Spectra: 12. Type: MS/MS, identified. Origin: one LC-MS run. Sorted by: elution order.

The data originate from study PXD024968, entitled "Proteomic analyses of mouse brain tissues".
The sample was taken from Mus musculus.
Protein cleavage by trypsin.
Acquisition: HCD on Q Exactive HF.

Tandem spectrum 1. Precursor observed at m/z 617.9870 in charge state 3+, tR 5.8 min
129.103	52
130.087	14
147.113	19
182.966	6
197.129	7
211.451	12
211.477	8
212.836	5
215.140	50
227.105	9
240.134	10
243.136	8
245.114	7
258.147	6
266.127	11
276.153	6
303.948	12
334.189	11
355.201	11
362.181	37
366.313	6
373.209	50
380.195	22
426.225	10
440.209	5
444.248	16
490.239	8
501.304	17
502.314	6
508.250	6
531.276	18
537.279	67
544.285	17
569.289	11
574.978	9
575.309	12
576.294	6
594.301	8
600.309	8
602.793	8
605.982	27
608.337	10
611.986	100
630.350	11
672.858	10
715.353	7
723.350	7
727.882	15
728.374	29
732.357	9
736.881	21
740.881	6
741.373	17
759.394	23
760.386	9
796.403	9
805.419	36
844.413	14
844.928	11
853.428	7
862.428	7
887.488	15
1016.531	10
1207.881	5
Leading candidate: EIHQEKAEKEEKPEK (confidence 0.99)
Calculated monoisotopic mass: 1850.9374 Da | Explained intensity: 75% | Bonds covered: 14 of 14 | Order not fixed by the main ion series: none
Labelled peaks:
611.986: precursor-H2O^3
537.279: y13^3
129.103: y1-H2O
215.140: a2
373.209: y3
362.181: b3-H2O
805.419: y13^2
728.374: y12-NH3^2
759.394: y6
380.195: b3
736.881: y12^2
147.113: y1
501.304: y4
741.373: y6-H2O
544.285: y9^2
444.248: y7^2
887.488: y7
727.882: y12-H2O^2
130.087: y1-NH3
844.413: b14-H2O^2
575.309: y14^3 13C
266.127: int(HQ)
630.350: y5
355.201: y3-H2O
672.858: y11^2
608.337: y10^2
1016.531: y8
227.105: int(PE)
574.978: y14^3
796.403: y13-H2O^2
490.239: b4-H2O
243.136: b2
853.428: b14^2
508.250: b4
276.153: y2
258.147: y2-H2O

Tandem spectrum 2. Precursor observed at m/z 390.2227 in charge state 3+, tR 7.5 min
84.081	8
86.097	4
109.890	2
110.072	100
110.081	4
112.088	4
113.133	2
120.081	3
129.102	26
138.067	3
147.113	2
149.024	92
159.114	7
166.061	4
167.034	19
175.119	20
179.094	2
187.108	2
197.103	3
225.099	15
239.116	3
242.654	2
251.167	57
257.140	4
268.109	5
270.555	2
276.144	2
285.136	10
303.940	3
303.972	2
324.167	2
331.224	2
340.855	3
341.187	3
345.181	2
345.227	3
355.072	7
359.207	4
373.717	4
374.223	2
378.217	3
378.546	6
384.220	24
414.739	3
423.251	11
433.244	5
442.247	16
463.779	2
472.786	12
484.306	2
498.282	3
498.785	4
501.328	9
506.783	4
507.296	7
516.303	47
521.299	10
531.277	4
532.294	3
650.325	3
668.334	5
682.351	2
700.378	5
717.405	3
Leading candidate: HSVKTDGLRR (confidence 0.99)
Calculated monoisotopic mass: 1167.6473 Da | Explained intensity: 57% | Bonds covered: 7 of 9 | Order not fixed by the main ion series: T5-D6, G7-L8
Labelled peaks:
110.072: Imm-H
251.167: y4^2
516.303: y9^2
384.220: precursor-H2O^3
175.119: y1
225.099: b2
472.786: y8^2
423.251: y7^2
501.328: y4
84.081: Imm-K-NH3
507.296: y9-H2O^2
159.114: int(SV-CO)
700.378: y6-NH3
668.334: b6
112.088: Imm-R-NH3
359.207: y6^2
86.097: Imm-L/I
414.739: y7-NH3^2
197.103: a2
717.405: y6
650.325: b6-H2O
242.654: y4-NH3^2
463.779: y8-H2O^2
484.306: y4-NH3
324.167: b3
331.224: y2
187.108: int(SV)

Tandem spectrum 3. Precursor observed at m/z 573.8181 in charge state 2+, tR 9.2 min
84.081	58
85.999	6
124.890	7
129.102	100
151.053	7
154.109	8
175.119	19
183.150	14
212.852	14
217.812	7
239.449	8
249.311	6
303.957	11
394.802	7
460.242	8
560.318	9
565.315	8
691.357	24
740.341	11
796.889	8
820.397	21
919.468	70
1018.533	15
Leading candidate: KVVEMEQKR (confidence 0.99)
Calculated monoisotopic mass: 1145.6227 Da | Explained intensity: 52% | Bonds covered: 6 of 8 | Order not fixed by the main ion series: E6-K8
Labelled peaks:
919.468: y7
84.081: Imm-K-NH3
691.357: y5
820.397: y6
175.119: y1
1018.533: y8
560.318: y4
565.315: precursor-NH3^2
460.242: y7^2

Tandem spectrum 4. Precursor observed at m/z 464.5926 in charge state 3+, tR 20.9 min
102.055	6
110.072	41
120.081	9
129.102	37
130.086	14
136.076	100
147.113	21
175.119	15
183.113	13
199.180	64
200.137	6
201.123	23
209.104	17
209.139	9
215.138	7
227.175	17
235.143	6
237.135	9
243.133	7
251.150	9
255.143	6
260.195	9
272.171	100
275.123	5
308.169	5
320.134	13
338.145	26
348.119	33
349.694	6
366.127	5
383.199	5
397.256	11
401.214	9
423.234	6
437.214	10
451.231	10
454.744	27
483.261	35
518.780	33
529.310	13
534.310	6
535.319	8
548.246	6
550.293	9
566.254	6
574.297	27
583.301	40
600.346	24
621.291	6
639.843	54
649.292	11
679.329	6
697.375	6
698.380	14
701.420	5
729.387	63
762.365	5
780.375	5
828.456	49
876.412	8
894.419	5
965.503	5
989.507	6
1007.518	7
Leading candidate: ILEAHVEAKEPR (confidence 0.99)
Calculated monoisotopic mass: 1390.7569 Da | Explained intensity: 61% | Bonds covered: 11 of 11 | Order not fixed by the main ion series: none
Labelled peaks:
272.171: y2
199.180: a2
729.387: y6
639.843: y11^2
828.456: y7
110.072: Imm-H
583.301: y10^2
483.261: y8^2
518.780: y9^2
574.297: y10-H2O^2
338.145: int(EAH)
600.346: y5
209.104: int(AH)
227.175: b2
175.119: y1
529.310: y4
320.134: int(EAH-H2O)
437.214: int(EAHV)
451.231: int(LEAH)
401.214: y3
237.135: int(HV)
209.139: int(HV-CO)
215.138: int(LE-CO)
243.133: int(LE)
102.055: Imm-E
200.137: int(AK)
255.143: y2-NH3
308.169: int(AHV)

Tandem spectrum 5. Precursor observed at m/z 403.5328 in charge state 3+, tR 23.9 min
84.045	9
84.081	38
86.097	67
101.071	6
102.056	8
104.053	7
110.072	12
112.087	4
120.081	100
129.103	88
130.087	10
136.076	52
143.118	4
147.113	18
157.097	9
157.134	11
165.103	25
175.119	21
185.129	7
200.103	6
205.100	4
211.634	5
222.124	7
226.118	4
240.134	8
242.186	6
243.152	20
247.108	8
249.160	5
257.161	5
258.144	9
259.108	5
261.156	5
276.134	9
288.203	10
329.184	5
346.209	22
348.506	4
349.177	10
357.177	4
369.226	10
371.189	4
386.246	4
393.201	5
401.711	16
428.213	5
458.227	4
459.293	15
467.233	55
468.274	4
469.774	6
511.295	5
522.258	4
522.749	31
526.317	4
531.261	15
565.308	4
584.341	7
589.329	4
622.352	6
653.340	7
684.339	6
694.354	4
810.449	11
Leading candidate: FQMTSEGPRR (confidence 0.99)
Calculated monoisotopic mass: 1207.5768 Da | Explained intensity: 37% | Bonds covered: 5 of 9 | Order not fixed by the main ion series: T4-E6, G7-R9
Labelled peaks:
120.081: Imm-F
467.233: y8^2
522.749: y9-NH3^2
175.119: y1
243.152: y4^2
401.711: y7^2
531.261: y9^2
276.134: b2
84.045: Imm-E-H2O
102.056: Imm-E
104.053: Imm-M
101.071: Imm-Q
684.339: y6-NH3
393.201: y7-NH3^2
259.108: b2-NH3
522.258: y9-H2O^2
112.087: Imm-R-NH3
468.274: y4-NH3
458.227: y8-H2O^2
Another precursor seems to contribute: IKEAAAYIAQK/3 at m/z 402.57, with y1 147.113, b2 242.186, y3 346.209, y4 459.293, b6 584.341, y5 622.352

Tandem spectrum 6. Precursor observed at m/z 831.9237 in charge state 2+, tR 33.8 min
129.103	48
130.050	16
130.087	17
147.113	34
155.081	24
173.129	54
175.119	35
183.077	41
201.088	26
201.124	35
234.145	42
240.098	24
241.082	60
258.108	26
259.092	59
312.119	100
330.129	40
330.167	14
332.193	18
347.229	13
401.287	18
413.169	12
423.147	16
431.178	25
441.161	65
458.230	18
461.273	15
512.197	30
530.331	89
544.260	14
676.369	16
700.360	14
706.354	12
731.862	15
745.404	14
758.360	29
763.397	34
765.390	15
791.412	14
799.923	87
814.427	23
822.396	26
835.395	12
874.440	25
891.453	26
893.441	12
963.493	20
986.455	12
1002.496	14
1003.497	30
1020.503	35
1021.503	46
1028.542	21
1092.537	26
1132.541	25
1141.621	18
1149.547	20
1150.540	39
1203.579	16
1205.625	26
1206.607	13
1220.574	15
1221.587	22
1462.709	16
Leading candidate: SIEQLEKEM[+15.9949]LNGQK (confidence 0.99)
Calculated monoisotopic mass: 1661.8294 Da | Explained intensity: 29% | Bonds covered: 9 of 13 | Order not fixed by the main ion series: S1-I2, M9-N11, G12-Q13
Labelled peaks:
799.923: precursor-CH4SO^2
173.129: a2
129.103: y1-H2O
201.124: b2
147.113: y1
1092.537: y9
1205.625: y10
1028.542: y9-CH4SO
963.493: y8
332.193: y3
458.230: b4
1141.621: y10-CH4SO
130.087: y1-NH3
1462.709: y12
731.862: y12^2
544.260: b9-NH3^2
700.360: b6
330.167: b3
706.354: y6
835.395: y7

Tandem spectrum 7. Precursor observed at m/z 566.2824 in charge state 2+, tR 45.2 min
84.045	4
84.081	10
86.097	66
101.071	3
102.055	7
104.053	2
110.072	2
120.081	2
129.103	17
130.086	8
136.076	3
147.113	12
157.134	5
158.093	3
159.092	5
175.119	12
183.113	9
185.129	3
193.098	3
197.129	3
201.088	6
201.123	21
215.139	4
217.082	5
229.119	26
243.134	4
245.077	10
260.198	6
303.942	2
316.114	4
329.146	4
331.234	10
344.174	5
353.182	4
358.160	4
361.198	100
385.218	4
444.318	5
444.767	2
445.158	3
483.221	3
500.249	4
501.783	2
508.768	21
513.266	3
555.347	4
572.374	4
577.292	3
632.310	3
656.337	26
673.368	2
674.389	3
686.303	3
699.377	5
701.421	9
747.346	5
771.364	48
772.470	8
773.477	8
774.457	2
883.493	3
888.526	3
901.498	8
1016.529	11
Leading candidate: DLRDVGDWR (confidence 0.99)
Calculated monoisotopic mass: 1130.5469 Da | Explained intensity: 61% | Bonds covered: 7 of 8 | Order not fixed by the main ion series: V5-G6
Labelled peaks:
361.198: y2
86.097: Imm-L/I
771.364: b7
656.337: b6
229.119: b2
201.123: a2
508.768: y8^2
175.119: y1
1016.529: y8
344.174: y2-NH3
159.092: Imm-W
747.346: y6
385.218: b3
500.249: b4
632.310: y5
158.093: y1-NH3
483.221: b4-NH3
Another precursor seems to contribute: LDEAEQLALK/2 at m/z 565.31, with y1 147.113, y2 260.198, y3 331.234, b3 358.160, y4 444.318, y5 572.374, b6 686.303, y6 701.421, y8 901.498

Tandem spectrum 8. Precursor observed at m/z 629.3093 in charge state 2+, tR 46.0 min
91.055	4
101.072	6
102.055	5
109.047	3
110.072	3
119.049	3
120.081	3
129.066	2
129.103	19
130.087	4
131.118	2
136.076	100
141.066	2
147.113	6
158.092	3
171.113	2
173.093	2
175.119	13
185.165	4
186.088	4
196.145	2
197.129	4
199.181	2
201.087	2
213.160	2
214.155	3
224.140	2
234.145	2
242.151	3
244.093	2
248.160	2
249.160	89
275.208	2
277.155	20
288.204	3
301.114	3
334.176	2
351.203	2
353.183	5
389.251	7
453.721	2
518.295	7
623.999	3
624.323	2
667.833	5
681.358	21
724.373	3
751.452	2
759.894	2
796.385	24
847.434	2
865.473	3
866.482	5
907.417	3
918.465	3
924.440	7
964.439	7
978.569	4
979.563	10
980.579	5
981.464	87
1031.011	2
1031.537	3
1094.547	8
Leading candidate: YLGQDYETLR (confidence 0.99)
Calculated monoisotopic mass: 1256.6037 Da | Explained intensity: 74% | Bonds covered: 9 of 9 | Order not fixed by the main ion series: none
Labelled peaks:
136.076: Imm-Y
249.160: a2
981.464: y8
796.385: y6
681.358: y5
277.155: b2
175.119: y1
1094.547: y9
389.251: y3
518.295: y4
924.440: y7
964.439: y8-NH3
101.072: Imm-Q
102.055: Imm-E
186.088: int(GQ)
907.417: y7-NH3
288.204: y2
158.092: y1-NH3
301.114: int(GQD)
453.721: y7-H2O^2
334.176: b3
171.113: int(LG)
244.093: int(QD)

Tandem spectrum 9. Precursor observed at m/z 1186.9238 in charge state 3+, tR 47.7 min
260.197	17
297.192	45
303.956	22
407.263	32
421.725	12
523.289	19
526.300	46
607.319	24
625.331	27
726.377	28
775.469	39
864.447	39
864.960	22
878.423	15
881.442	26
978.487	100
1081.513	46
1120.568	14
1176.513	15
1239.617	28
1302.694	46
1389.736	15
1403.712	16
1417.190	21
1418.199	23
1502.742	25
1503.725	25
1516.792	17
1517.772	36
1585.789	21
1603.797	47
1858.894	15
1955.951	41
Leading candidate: EAPAKQTPEEPPKEAPPEDQSPTAEEPTGIFLK (confidence 0.90)
Calculated monoisotopic mass: 3557.7413 Da | Explained intensity: 76% | Bonds covered: 13 of 32 | Order not fixed by the main ion series: E1-Q6, P8-E10, P11-K13, E14-A15, E18-D19, P22-E26, P27-I30, L32-K33
Labelled peaks:
978.487: y18^2
1603.797: b15
1302.694: y12
526.300: int(PAKQT)
1081.513: b10
297.192: int(PAK)
1955.951: y18
775.469: y7
1517.772: y14
407.263: y3
1239.617: y23^2
726.377: b7
625.331: b6
881.442: y16^2
607.319: b6-H2O
1585.789: b15-H2O
1417.190: y26^2
523.289: int(PPKEA)
260.197: y2
1403.712: b13
1858.894: y17
1389.736: y13

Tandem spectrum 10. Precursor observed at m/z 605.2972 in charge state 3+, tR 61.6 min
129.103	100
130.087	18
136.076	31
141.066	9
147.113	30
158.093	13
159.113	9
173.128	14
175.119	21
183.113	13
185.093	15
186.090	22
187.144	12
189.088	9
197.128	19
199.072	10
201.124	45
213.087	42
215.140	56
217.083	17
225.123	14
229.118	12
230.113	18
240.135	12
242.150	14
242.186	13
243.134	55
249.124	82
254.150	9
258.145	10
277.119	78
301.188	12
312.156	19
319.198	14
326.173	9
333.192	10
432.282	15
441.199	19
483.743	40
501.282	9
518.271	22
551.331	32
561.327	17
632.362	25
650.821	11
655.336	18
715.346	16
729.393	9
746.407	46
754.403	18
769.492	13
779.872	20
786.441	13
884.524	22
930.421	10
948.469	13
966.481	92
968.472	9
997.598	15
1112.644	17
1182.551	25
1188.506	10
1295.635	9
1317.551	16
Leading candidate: FEIELSEPDVHGQWK (confidence 0.99)
Calculated monoisotopic mass: 1812.8683 Da | Explained intensity: 40% | Bonds covered: 9 of 14 | Order not fixed by the main ion series: F1-E2, I3-E4, S6-E7, P8-D9, G12-Q13
Labelled peaks:
129.103: y1-H2O
966.481: y8
249.124: a2
277.119: b2
483.743: y8^2
147.113: y1
1182.551: y10
518.271: y4
312.156: int(PDV)
441.199: int(EPDV)
754.403: y6
130.087: y1-NH3
655.336: y5
948.469: y8-H2O
333.192: y2
1295.635: y11

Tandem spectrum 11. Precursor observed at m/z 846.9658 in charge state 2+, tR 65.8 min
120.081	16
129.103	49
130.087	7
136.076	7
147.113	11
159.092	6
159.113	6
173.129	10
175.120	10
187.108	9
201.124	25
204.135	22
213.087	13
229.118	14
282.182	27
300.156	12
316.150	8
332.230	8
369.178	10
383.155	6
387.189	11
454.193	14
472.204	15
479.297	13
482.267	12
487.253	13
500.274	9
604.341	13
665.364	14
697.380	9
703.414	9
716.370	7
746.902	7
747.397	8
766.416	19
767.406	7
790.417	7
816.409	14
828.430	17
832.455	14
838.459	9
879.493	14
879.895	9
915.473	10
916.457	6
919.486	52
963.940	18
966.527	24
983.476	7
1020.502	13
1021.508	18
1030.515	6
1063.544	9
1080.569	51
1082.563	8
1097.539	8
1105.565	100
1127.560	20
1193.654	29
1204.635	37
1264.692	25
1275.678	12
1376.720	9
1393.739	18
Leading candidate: LSVEALNSLTGEFKGK (confidence 0.99)
Calculated monoisotopic mass: 1691.9094 Da | Explained intensity: 51% | Bonds covered: 14 of 15 | Order not fixed by the main ion series: G11-E12
Labelled peaks:
1080.569: y10
129.103: y1-H2O
1193.654: y11
282.182: b3-H2O
1264.692: y12
201.124: b2
966.527: y9
204.135: y2
766.416: y7
1393.739: y13
120.081: Imm-F
665.364: y6
879.493: y8
229.118: int(VE)
479.297: y4
482.267: b5-H2O
300.156: int(VEA)
387.189: int(SVEA)
147.113: y1
173.129: a2
838.459: precursor-NH3^2
187.108: y2-NH3
697.380: y13^2
1376.720: y13-NH3
1063.544: y10-NH3
500.274: b5
332.230: y3
747.397: y14^2 13C
316.150: int(SVE)
790.417: y15^2
130.087: y1-NH3
746.902: y14^2

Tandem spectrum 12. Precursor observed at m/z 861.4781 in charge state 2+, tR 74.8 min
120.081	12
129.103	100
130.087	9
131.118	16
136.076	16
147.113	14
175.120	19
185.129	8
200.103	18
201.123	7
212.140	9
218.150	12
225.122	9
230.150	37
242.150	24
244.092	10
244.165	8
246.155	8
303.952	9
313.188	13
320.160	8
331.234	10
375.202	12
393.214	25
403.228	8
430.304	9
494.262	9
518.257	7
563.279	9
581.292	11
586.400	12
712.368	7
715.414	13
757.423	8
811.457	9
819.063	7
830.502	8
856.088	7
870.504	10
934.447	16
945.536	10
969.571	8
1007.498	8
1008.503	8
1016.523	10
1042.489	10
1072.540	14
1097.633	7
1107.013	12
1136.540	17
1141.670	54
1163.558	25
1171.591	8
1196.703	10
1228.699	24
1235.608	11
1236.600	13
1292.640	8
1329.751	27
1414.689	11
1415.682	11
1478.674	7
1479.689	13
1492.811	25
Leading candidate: TKYTSPVDMLGVVLAK (confidence 0.99)
Calculated monoisotopic mass: 1720.9433 Da | Explained intensity: 48% | Bonds covered: 10 of 15 | Order not fixed by the main ion series: T1-K2, P6-V7, D8-L10, G11-V12
Labelled peaks:
129.103: y1-H2O
1141.670: y11
230.150: b2
1329.751: y13
393.214: b3
1492.811: y14
1228.699: y12
136.076: Imm-Y
147.113: y1
586.400: y6
375.202: b3-H2O
218.150: y2
581.292: b5
331.234: y3
945.536: y9
430.304: y4
212.140: b2-H2O
563.279: b5-H2O
130.087: y1-NH3
494.262: b4
201.123: y2-NH3